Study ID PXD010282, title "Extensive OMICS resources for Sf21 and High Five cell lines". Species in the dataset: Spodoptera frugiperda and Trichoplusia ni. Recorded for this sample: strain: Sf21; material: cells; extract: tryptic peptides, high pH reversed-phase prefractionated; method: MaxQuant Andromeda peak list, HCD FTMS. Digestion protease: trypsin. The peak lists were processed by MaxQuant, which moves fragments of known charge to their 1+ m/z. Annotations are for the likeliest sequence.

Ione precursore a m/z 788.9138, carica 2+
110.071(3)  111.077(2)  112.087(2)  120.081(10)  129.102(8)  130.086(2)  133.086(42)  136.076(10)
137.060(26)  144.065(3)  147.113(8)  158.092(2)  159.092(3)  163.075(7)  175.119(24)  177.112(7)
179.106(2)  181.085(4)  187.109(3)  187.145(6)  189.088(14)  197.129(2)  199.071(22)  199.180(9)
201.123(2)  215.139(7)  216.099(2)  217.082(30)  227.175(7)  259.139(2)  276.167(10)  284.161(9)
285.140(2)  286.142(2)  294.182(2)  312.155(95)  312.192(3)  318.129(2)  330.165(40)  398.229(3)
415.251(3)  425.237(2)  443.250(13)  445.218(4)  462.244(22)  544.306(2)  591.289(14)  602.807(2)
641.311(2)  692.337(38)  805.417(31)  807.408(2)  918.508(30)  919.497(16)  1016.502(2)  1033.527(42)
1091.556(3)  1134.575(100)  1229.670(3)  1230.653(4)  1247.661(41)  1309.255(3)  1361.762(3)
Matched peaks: 175.12 y1, 276.17 y2, 462.24 y3, 591.29 y4, 692.34 y5, 805.42 y6, 918.51 y7, 1033.53 y8, 1134.58 y9, 1247.66 y10, 217.08 b2, 330.17 b3, 443.25 b4, 158.09 y1-NH3, 259.14 y2-NH3, 445.22 y3-NH3, 1016.50 y8-NH3, 199.07 b2-H2O, 312.16 b3-H2O, 425.24 b4-H2O, 641.31 b6-H2O, 189.09 a2, 187.15 internal TL-CO, 197.13 internal TL-H2O, 199.18 internal LL-CO, 215.14 internal TL, 227.18 internal LL, 112.09 imm R-NH3, 159.09 imm W
First choice: DTLLTDLLTEWTR
ID confidence: 0.99
PTMs: none
Theoretical neutral mass: 1575.8144 Da
Precursor error: -0.9 ppm
Matched intensity: 75%
Cleavages seen: 11 of 12
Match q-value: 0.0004
Observed mass: 1575.813 Da
Order taken from the database: D1-T2